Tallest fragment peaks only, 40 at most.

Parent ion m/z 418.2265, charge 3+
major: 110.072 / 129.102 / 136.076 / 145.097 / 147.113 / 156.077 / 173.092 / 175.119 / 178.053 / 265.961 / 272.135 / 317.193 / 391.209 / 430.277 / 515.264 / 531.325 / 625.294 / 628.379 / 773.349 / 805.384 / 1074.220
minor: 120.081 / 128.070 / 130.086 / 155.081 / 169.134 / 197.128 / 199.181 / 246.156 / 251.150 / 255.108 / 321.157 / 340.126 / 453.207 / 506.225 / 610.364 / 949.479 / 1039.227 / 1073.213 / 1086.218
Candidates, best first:
1. TALHSDPTIAAR: 99%
Modifications: none
Calculated monoisotopic mass: 1251.6571 Da
Error: +0.4 ppm
Peaks accounted for: 317.19: y3, 430.28: y4, 175.12: y1, 625.29: b6, 110.07: imm H, 145.10: a2, 805.38: b8-H2O, 628.38: y6, 173.09: b2, 531.33: y5, 251.15: int(LH), 246.16: y2, 155.08: b2-H2O, 949.48: y9-H2O, 340.13: int(HSD), 610.36: y6-H2O, 453.21: int(LHSD)

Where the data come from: Proteins were cut into peptides with trypsin. Where isotope peaks gave a fragment's charge, it was converted to its singly charged m/z.